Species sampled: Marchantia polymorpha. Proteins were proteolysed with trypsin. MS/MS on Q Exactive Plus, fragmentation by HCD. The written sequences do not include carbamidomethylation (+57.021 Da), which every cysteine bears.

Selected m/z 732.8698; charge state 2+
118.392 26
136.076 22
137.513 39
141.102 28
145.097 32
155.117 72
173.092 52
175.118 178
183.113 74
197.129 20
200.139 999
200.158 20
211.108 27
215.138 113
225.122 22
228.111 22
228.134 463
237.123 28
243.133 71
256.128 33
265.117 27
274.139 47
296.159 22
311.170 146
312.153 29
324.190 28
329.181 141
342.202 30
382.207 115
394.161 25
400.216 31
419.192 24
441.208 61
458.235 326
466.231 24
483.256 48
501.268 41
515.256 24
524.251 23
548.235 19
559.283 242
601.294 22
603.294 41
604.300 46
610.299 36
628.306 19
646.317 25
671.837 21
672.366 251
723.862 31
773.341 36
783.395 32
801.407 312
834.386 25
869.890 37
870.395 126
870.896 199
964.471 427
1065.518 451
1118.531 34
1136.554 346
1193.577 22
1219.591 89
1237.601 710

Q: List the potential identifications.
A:
1) NITATYELTPADR: firm

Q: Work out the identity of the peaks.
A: Imm-Y at 136.076, internal-TA-CO at 145.097, internal-TA at 173.092, y1 at 175.118, internal-IT-H2O at 197.129, a2 at 200.139, b2-NH3 at 211.108, internal-IT at 215.138, internal-EL-H2O at 225.122, b2 at 228.134, internal-TY-CO at 237.123, internal-EL at 243.133, internal-TAT-H2O at 256.128, internal-TY at 265.117, internal-TAT at 274.139, b3-H2O at 311.170, b3-NH3 at 312.153, b3 at 329.181, b4-H2O at 382.207, internal-TYE at 394.161, b4 at 400.216, y4-NH3 at 441.208, y4 at 458.235, b5-H2O at 483.256, b5 at 501.268, y5 at 559.283, y11-H2O++ at 610.299, b6-H2O at 646.317, y6 at 672.366, precursor-H2O++ at 723.862, y7-H2O at 783.395, y7 at 801.407, y8 at 964.471, y9 at 1065.518, y10 at 1136.554, y11-H2O at 1219.591, y11 at 1237.601

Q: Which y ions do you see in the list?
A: y1, y4, y5, y6, y7, y8, y9, y10 and y11.

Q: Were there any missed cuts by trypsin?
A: Count: 0.

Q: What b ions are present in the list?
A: b2, b3, b4 and b5.